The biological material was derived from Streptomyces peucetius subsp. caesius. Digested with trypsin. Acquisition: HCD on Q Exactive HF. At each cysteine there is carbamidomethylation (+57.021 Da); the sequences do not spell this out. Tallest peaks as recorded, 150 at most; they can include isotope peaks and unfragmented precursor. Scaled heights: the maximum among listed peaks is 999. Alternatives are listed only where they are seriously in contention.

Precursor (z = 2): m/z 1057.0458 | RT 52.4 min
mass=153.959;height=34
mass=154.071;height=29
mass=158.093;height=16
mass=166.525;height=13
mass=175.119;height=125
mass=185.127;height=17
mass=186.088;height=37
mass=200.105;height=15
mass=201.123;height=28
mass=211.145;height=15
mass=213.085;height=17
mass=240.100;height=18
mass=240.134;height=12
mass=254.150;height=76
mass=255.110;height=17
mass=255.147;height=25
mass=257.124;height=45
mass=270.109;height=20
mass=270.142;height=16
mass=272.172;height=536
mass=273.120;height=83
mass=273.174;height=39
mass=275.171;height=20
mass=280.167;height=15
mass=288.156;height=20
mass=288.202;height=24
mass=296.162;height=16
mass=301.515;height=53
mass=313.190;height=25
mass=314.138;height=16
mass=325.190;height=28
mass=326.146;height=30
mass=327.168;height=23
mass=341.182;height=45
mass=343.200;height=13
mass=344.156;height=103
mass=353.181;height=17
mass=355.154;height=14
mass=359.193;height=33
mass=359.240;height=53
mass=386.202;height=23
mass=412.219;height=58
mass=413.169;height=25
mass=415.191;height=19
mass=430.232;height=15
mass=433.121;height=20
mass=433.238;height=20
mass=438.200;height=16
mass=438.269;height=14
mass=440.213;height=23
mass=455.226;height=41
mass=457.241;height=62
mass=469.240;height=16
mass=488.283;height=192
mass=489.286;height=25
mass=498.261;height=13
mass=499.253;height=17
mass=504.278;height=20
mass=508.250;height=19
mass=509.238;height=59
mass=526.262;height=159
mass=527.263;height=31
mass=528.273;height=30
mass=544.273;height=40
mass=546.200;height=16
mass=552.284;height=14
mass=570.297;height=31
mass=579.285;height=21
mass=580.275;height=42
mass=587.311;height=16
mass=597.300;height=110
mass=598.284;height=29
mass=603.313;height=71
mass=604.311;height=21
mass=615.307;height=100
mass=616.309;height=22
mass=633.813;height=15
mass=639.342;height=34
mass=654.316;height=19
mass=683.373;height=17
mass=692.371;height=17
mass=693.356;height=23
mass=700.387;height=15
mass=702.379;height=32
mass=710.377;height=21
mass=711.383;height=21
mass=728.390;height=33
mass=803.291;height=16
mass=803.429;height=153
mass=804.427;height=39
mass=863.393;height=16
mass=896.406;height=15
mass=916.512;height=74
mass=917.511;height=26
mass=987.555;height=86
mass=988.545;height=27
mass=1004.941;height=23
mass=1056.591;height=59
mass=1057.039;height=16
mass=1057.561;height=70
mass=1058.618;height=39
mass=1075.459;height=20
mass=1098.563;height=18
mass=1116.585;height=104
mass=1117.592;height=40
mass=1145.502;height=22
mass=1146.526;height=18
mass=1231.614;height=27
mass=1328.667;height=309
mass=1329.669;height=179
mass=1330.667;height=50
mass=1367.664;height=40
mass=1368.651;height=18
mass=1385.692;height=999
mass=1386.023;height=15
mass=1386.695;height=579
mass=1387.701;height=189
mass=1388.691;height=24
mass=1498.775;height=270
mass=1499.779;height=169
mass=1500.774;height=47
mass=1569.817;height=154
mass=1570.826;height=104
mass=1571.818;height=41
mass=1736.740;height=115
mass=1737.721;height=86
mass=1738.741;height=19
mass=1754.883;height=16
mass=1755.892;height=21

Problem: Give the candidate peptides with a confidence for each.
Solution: ASLSGQAIGPDEAITVDEALR (prob. 99%)

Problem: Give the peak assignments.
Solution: 158.09 y(1)-NH3, 175.12 y(1), 185.13 internal AI, 186.09 internal GQ, 200.11 internal QA, 201.12 internal SL, 213.09 internal PD, 254.15 b(3)-H2O, 255.11 internal SGQ-H2O, 257.12 internal GQA, 270.11 internal GPD, 273.12 internal SGQ, 288.16 internal SLS, 288.20 y(2), 313.19 internal QAI, 341.18 b(4)-H2O, 344.16 internal SGQA, 359.19 b(4), 359.24 y(3), 386.20 internal LSGQ, 413.17 internal PDEA, 488.28 y(4), 489.29 y(4)+i, 526.26 b(6)-H2O, 527.26 b(6)-H2O+i, 544.27 b(6), 587.31 a(7), 597.30 b(7)-H2O, 598.28 b(7)-NH3, 603.31 y(5), 604.31 y(5)+i, 615.31 b(7), 616.31 b(7)+i, 693.36 y(13)^2, 702.38 y(6), 710.38 b(8)-H2O, 728.39 b(8), 803.43 y(7), 804.43 y(7)+i, 916.51 y(8), 917.51 y(8)+i, 987.56 y(9), 1057.04 prec^2, 1098.56 y(10)-H2O, 1116.59 y(10), 1117.59 y(10)+i, 1231.61 y(11), 1328.67 y(12), 1329.67 y(12)+i, 1330.67 y(12)+2i, 1367.66 y(13)-H2O, 1368.65 y(13)-NH3, 1385.69 y(13), 1386.70 y(13)+i, 1387.70 y(13)+2i, 1498.78 y(14), 1499.78 y(14)+i, 1500.77 y(14)+2i, 1569.82 y(15), 1570.83 y(15)+i, 1571.82 y(15)+2i, 1754.88 y(17), 1755.89 y(17)+i

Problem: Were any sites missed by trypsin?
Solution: Missed sites: 0.